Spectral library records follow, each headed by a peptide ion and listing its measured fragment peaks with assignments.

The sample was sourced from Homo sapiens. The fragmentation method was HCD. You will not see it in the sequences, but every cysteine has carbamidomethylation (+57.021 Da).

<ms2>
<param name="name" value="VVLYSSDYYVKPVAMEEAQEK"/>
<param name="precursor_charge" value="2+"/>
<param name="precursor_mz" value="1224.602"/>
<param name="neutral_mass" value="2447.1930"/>
<mz>1131.534 199.144 312.228 171.149 1259.629 935.411 453.163 475.251 1358.696 604.293 764.382 249.160 387.188 616.224 1522.727 864.375 733.332 528.249 1521.766 129.102 1114.499 251.103 715.284 1113.507 785.376 1090.495 277.154 258.144 276.155 1973.854 1685.786 1109.585 566.243 1886.823 442.159 828.370 268.165 147.113 290.098 475.289 386.202 548.231 1126.021 404.214 856.380 927.435 327.134 435.149 984.472 987.950 779.279 728.319 529.191 588.225 399.205 267.206 985.414 447.295 366.128 656.337 571.200 461.169 800.386 1241.600</mz>
<intensity>100 84 50 46 41 25 23 21 19 18 16 16 16 15 15 14 14 14 13 13 12 12 12 12 12 11 11 10 10 10 10 10 10 10 9 9 9 9 9 9 9 9 9 9 8 8 8 8 8 8 8 8 8 8 7 7 7 7 7 7 7 7 7 7</intensity>
<ion>"y10" "b2" "b3" "a2" "y11" "y8" "int YSSD" "y4" "y12" "y5" "b7" "int LY-CO" "y3-NH3" "" "" "y7" "y6" "int PVAME" "y13" "y1-H2O" "y10-NH3" "int YS" "" "" "" "" "int LY" "y2-H2O" "y2" "" "" "" "" "" "int DYY" "" "int PVA" "y1" "int SSD" "b4" "y3-H2O" "" "" "y3" "" "" "int YY" "" "" "" "" "" "int SDYY" "" "int PVAM" "" "" "a4" "int SDY" "" "" "int AMEE" "" ""</ion>
</ms2>
Confidence: 99%

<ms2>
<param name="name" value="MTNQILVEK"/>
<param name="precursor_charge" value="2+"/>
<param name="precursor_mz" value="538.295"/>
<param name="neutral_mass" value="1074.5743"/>
<mz>425.192 160.079 104.053 843.493 199.180 205.100 488.308 785.378 849.376 944.540 530.275 375.224 752.324 601.392 147.113 243.109 276.155 258.145 233.095 637.297 356.192 159.113 129.102 521.761 393.193 688.325 729.450 130.086 112.076 227.175 573.297 469.277 344.156 185.092 213.087 712.423 826.466 328.114 101.071 132.076 215.085 472.763 889.461 240.134 226.082 187.108 216.098 457.243 587.280 771.401 475.195 458.276 658.313 927.516 364.163 187.144 464.253 423.200 339.166 136.076 885.441 159.093 546.313 404.731</mz>
<intensity>100 99 82 60 60 59 54 50 47 47 42 41 39 38 37 34 33 33 29 28 28 24 24 22 21 21 20 19 18 18 16 15 15 14 12 12 11 11 10 10 10 10 10 10 10 9 9 9 8 8 8 8 8 7 7 7 7 7 7 7 7 7 7 6</intensity>
<ion>"" "" "Imm-M" "y7" "" "a2" "y4" "" "" "y8" "" "y3" "" "y5" "y1" "" "y2" "y2-H2O" "b2" "" "int NQI" "" "y1-H2O" "" "" "" "y6" "y1-NH3" "" "" "" "int NQIL" "int TNQ" "" "" "y6-NH3" "y7-NH3" "" "Imm-Q" "" "b2-H2O" "" "" "" "" "" "" "int TNQI" "" "" "b4" "" "" "y8-NH3" "" "" "" "" "" "" "" "" "" ""</ion>
</ms2>
Confidence: 99%

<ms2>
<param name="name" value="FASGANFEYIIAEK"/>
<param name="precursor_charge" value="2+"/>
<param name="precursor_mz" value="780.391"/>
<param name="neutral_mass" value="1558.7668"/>
<mz>120.081 267.149 129.103 173.129 244.165 191.118 147.113 110.072 219.113 444.311 136.076 347.193 175.119 101.072 201.124 341.220 130.087 460.280 611.373 1012.532 295.144 242.151 1341.674 1115.625 226.155 865.461 415.228 143.118 944.445 914.530 736.423 258.145 171.113 216.099 1126.581 304.822 215.140 744.436 320.124 262.192 1042.595 234.146 1254.631 187.072 563.284 183.113 213.088 929.571 198.088 175.087 930.549 366.179 243.110 159.092 880.454 172.072 609.355 277.119 562.261 267.118 642.323 472.729 102.056 841.895</mz>
<intensity>100 24 24 22 17 17 15 15 13 12 11 9 9 8 8 8 8 8 8 7 7 7 7 7 7 6 6 6 6 6 6 6 5 5 5 5 5 5 3 3 3 3 3 3 3 3 3 3 3 3 3 3 3 3 3 3 3 3 3 3 2 2 2 2</intensity>
<ion>"Imm-F" "" "y1-H2O" "" "" "a2" "y1" "" "b2" "" "Imm-Y" "y3" "" "" "" "" "y1-NH3" "y4" "" "y8" "" "" "y12" "" "" "y7" "" "" "" "" "y6" "y2-H2O" "" "int ASG" "y9" "" "" "" "" "" "" "" "y11" "" "" "" "" "" "int ASG-H2O" "" "" "" "int GAN" "" "" "" "" "int FE" "" "" "" "" "Imm-E" ""</ion>
</ms2>
Confidence: 99%

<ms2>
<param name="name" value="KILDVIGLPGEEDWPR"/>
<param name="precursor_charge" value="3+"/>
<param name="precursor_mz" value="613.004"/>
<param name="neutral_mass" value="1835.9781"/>
<mz>493.225 985.442 739.475 888.389 458.253 852.560 702.324 569.368 272.173 831.365 528.198 573.281 284.126 155.082 120.082 824.567 498.295 175.120 711.479 136.076 233.166 129.103 413.170 484.220 626.391 470.299 357.070 551.339 682.453 611.385 721.466 255.147 385.212 355.073 1155.543 452.290 541.371 328.187 412.292 219.150 809.989 384.299 670.332 441.277 183.151 525.377 197.166 809.487 704.427 159.093 376.189 963.475 870.380 256.130 640.407 143.119 110.073 127.088 462.269 834.551 968.432 284.010 677.363 342.203</mz>
<intensity>100 83 57 53 35 33 18 17 15 14 13 11 10 10 9 9 9 8 8 7 7 7 7 7 6 6 6 5 5 5 5 5 5 4 4 4 4 4 4 3 3 3 3 3 3 3 3 3 3 3 3 3 3 3 3 3 3 3 3 2 2 2 2 2</intensity>
<ion>"y8 2+" "y8" "b7" "y7" "y3" "b8" "y5" "b5" "y2" "y6" "int PGEED" "y4" "int PGE" "int PG" "" "a8" "" "y1" "a7" "" "" "" "int PGEE" "y8-H2O 2+" "" "b4" "" "" "b6" "" "b7-H2O" "y2-NH3" "int DVIG" "" "y10" "b4-H2O" "a5" "int LDV" "" "" "" "" "" "" "" "" "" "" "" "Imm-W" "" "" "y7-H2O" "" "" "" "" "int PG-CO" "" "b8-H2O" "" "" "" "int ILD"</ion>
</ms2>
Confidence: 99%